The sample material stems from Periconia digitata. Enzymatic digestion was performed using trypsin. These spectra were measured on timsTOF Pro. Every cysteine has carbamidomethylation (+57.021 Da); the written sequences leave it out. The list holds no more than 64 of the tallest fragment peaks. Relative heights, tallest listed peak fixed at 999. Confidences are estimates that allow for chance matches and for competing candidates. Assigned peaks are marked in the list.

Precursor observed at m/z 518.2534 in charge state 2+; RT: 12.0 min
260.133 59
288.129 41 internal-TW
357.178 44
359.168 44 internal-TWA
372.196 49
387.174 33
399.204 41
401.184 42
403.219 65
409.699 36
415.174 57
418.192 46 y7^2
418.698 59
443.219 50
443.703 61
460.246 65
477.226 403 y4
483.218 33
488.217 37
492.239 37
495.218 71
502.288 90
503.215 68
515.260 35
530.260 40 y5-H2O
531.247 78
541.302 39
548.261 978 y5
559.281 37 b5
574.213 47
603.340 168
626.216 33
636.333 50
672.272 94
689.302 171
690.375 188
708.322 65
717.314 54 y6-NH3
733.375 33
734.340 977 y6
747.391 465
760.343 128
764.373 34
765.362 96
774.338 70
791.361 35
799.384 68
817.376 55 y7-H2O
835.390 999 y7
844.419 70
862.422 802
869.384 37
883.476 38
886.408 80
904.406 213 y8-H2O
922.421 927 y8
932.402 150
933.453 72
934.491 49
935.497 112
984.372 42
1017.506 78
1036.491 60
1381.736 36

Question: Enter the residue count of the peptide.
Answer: Residues: 9.

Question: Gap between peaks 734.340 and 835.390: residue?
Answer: The peaks are 101.050 apart, matching threonine (T) with residue mass 101.048.

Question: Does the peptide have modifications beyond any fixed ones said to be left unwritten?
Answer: No modifications to list.

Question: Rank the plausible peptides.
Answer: {"LSTWASENK": 0.99}